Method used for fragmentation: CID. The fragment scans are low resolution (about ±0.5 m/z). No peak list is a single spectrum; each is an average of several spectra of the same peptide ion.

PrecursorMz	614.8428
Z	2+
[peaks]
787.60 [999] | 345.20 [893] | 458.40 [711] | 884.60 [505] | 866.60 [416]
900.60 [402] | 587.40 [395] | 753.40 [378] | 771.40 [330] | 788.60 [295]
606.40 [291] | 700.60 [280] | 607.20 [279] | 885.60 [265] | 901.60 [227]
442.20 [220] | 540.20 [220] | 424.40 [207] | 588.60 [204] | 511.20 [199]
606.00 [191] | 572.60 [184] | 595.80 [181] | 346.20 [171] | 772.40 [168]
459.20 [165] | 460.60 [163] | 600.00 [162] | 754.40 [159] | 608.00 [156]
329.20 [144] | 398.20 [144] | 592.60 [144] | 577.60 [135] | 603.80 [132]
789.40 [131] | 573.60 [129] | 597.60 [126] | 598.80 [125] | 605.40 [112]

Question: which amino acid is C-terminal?
K, that is, lysine.

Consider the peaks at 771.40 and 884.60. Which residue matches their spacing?
Gap 113.20: leucine or isoleucine (L/I), residue mass 113.08.

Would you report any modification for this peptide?
No.

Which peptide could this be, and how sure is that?
AAGEISIEIPTK
Estimated confidence: 99%
Other candidates: none

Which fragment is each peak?
b4 at 329.20 | y3 at 345.20 | b5-H2O at 424.40 | b5 at 442.20 | y4 at 458.40 | y4 13C at 459.20 | y5 at 587.40 | y5 13C at 588.60 | prec-H2O²⁺ at 606.00 | y6 at 700.60 | b8-H2O at 753.40 | b8-H2O 13C at 754.40 | b8 at 771.40 | b8 13C at 772.40 | y7 at 787.60 | y7 13C at 788.60 | b9-H2O at 866.60 | b9 at 884.60 | b9 13C at 885.60 | y8 at 900.60 | y8 13C at 901.60